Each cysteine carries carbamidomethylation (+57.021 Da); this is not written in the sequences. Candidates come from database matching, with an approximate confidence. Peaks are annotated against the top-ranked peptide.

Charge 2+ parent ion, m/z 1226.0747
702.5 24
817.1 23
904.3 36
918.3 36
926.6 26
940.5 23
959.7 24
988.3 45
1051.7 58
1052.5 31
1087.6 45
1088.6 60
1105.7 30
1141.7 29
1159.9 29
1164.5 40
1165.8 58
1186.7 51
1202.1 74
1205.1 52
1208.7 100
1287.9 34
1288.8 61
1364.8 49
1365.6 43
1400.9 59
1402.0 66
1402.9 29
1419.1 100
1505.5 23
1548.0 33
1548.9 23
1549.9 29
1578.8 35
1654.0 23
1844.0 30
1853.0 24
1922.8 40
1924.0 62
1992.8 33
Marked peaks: none made
Suggested sequence: unassigned

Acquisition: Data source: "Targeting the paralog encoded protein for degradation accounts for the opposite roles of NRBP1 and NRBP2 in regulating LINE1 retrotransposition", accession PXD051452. Derived from Homo sapiens. Cleavage enzyme: trypsin. MS2 resolution: low (0.5 m/z tolerance).